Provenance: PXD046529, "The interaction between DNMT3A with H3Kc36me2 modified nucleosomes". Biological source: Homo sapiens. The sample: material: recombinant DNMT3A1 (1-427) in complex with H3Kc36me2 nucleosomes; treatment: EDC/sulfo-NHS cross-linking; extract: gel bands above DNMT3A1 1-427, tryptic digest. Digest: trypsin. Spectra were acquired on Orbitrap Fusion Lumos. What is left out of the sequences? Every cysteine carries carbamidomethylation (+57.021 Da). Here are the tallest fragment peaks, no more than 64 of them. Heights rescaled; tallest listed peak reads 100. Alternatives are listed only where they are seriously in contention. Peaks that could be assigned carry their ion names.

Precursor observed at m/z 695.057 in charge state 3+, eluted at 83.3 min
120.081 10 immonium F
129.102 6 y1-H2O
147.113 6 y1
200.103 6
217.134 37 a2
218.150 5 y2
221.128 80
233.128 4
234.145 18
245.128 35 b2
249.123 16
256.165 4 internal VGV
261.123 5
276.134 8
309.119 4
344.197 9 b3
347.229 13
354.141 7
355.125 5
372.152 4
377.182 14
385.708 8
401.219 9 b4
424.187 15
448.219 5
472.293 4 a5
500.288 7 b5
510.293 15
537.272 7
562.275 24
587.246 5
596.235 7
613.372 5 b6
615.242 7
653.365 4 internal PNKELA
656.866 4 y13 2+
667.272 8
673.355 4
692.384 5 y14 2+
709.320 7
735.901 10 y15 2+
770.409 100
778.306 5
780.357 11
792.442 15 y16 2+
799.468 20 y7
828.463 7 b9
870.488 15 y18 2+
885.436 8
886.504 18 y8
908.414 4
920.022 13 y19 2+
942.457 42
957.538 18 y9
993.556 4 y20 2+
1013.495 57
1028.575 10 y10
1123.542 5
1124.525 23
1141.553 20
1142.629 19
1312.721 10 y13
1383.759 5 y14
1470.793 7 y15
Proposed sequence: PFVGVLSAGINAASPNKELAK - 99%
Mods: none
Formula: C94H155N25O28
Cleavages seen: 15 of 20
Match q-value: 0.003
Protein's organism: Escherichia coli